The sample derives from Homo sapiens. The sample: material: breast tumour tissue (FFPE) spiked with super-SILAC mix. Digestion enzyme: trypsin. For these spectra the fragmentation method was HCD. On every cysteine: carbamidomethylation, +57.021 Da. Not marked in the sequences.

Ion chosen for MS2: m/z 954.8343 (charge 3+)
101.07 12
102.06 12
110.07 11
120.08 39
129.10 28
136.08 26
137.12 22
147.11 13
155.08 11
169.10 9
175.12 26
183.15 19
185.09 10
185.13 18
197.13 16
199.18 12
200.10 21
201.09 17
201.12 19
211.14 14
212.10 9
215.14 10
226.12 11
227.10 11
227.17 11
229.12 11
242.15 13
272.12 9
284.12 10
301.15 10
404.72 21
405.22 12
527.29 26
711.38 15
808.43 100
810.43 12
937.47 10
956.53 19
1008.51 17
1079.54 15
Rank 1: QATPLLYALAAEAEAAAQAAEPPSPPASR, 90%
Mods: none
Share of listed intensity explained: 64%
Protein match: Protein Shroom1 (SHROOM1, Q2M3G4)
Position in protein: 110-138
Precursor neutral mass: 2861.481 Da
Stretches of unproven order: Q1-A2, P4-Q18, P23-S24, P25-S28
Fragment ions:
m/z 101.07: a1+
m/z 102.06: imm(E)
m/z 136.08: imm(Y)
m/z 169.10: internal PA
m/z 175.12: y1+
m/z 183.15: internal PL-CO
m/z 185.09: internal PS
m/z 185.13: internal AL
m/z 199.18: internal LL-CO
m/z 200.10: b2+
m/z 201.09: internal AE
m/z 211.14: internal PL
m/z 227.10: internal EP
m/z 227.17: internal LL
m/z 272.12: internal AAE
m/z 284.12: b3-NH3+
m/z 301.15: b3+
m/z 404.72: y8++
m/z 527.29: y5+
m/z 711.38: y7+
m/z 808.43: y8+
m/z 937.47: y9+
m/z 1008.51: y10+
m/z 1079.54: y11+